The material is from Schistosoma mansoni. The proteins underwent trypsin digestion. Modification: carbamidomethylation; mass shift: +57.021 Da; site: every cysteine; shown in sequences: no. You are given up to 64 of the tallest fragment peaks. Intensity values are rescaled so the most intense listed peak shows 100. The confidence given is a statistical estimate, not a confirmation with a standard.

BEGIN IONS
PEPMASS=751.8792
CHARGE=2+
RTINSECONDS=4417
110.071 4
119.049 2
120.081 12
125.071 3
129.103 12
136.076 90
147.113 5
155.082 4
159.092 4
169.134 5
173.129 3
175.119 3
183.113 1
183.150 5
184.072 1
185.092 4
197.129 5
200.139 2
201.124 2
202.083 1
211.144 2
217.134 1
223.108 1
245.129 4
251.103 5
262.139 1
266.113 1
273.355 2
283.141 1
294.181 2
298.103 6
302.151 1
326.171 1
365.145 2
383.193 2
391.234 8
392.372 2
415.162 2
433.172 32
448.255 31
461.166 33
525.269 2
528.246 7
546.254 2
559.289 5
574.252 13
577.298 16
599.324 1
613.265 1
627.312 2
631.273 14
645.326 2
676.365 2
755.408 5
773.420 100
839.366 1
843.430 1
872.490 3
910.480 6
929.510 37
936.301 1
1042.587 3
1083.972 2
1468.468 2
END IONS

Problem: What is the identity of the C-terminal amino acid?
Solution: K, that is, lysine.

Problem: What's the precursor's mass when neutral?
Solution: A neutral mass of 1501.744 Da follows from (m/z − 1.00728) × 2.

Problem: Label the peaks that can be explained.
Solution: 147.11 y1 +K | 294.18 y2 +F | 391.23 y3 +P | 448.26 y4 +G | 577.30 y5 +E | 676.37 y6 +V | 773.42 y7 +P | 872.49 y8 +V | 929.51 y9 +G | 1042.59 y10 +L | 298.10 b3 +[Gln->pyro-Glu]-QAD | 461.17 b4 +Y | 574.25 b5 +L | 631.27 b6 +G | 129.10 y1-H2O | 559.29 y5-H2O | 755.41 y7-H2O | 613.27 b6-H2O | 155.08 a2 | 433.17 a4 | 546.25 a5 | 169.13 int VP-CO | 197.13 int VP | 217.13 int PF-CO | 245.13 int PF | 302.15 int GPF | 326.17 int PVE | 383.19 int PVEG | 627.31 int PVEGPF | 120.08 Imm-F | 136.08 Imm-Y

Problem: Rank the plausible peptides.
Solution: [Gln->pyro-Glu]-QADYLGVPVEGPFK
Posterior probability: 99%